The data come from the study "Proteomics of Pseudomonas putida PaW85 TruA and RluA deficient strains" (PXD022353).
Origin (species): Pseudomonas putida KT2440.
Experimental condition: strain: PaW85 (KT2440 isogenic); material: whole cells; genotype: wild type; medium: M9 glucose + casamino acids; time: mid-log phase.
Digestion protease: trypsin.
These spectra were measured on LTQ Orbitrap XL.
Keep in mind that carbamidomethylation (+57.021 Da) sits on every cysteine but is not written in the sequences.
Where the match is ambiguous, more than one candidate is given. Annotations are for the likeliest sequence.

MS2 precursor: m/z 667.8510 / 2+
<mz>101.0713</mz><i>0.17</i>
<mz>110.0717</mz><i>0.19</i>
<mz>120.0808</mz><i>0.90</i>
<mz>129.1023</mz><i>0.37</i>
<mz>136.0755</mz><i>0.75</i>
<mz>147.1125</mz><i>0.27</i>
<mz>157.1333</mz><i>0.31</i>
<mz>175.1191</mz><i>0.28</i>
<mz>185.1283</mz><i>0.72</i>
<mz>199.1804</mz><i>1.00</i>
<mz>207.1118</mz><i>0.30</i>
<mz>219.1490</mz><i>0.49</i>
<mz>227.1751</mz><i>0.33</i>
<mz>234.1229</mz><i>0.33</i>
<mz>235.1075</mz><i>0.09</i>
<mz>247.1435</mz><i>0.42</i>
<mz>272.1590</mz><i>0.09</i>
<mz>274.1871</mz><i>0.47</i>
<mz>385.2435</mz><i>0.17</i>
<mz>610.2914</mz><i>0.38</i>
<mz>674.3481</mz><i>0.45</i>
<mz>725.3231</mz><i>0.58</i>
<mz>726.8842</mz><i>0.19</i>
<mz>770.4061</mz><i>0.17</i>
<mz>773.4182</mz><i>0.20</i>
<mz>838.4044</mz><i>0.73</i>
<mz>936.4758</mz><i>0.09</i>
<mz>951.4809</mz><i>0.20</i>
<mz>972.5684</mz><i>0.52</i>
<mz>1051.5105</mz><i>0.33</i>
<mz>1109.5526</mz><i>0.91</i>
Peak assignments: 136.0755 = Y immonium, 157.1333 = a(2)+, 175.1191 = y(1)+, 185.1283 = b(2)+, 274.1871 = y(2)+, 674.3481 = y(6)+, 773.4182 = y(7)+, 936.4758 = y(8)+, 1051.5105 = y(9)+
Likeliest peptide: LAVDYVLDGDVR
ID confidence: 0.99
PTMs: none | Elemental formula: C59H95N15O20 | Cleavages seen: 7 of 11 | From protein: Probable ATP-binding protein YheS (yheS, Q88RD6) | Organism: Pseudomonas putida | Measured neutral mass: 1333.687 Da | Residues the ladder does not order: L1-A2, L7-D10